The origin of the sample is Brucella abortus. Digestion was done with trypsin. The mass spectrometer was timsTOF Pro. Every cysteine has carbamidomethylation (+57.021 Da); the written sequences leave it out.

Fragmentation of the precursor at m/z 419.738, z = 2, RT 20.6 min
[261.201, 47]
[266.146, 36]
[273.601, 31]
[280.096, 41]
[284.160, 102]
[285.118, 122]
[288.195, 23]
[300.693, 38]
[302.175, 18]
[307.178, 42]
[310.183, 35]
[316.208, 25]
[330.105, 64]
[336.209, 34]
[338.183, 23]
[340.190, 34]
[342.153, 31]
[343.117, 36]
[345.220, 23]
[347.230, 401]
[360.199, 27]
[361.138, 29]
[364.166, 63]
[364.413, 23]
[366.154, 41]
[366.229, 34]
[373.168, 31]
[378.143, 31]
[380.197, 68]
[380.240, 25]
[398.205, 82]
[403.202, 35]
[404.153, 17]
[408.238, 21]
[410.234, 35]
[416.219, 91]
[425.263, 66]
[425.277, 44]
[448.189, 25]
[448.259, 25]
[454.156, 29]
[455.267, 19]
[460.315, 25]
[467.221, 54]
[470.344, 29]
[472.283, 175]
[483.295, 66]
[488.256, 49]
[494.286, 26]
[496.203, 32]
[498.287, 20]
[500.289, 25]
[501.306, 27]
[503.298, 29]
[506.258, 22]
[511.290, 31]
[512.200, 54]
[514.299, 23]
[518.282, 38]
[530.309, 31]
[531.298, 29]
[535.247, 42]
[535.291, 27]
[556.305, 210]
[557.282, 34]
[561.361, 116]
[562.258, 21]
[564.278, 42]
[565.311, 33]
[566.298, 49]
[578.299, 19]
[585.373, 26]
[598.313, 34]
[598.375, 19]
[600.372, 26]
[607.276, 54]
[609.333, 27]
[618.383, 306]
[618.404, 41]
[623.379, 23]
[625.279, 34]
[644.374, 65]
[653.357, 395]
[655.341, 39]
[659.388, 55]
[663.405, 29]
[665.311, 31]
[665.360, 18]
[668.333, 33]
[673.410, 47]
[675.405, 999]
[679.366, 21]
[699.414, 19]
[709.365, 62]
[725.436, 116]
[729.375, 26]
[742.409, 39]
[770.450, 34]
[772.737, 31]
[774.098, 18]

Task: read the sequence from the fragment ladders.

The precursor's neutral mass is 837.461 Da, given m/z 419.738 and charge 2+.

y ions read from the C-terminal end; the starting point is water plus a proton (19.018):
y? 347.230: +328.212 = a gap of unknown composition
y? 460.315: +113.085 = L/I
y? 561.361: +101.046 = T
y? 618.383: +57.022 = G
y? 675.405: +57.022 = G
How far from the last y ion to MH+? 163.06 = Y

These singly charged ions give only part of the sequence: YGGTL<gap 328.212>. Mass does not tell L from I, so L stands for either.

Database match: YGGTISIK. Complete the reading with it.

328.212 Da is SIK, whose residues add up to 328.211.
The whole peptide comes to 837.460 Da, against 837.461 measured.

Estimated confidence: 0.99
Peak annotations: 347.23 = y3 +SIK, 460.32 = y4 +I, 561.36 = y5 +T, 618.38 = y6 +G, 675.41 = y7 +G, 600.37 = y6-H2O, 300.69 = y6-H2O++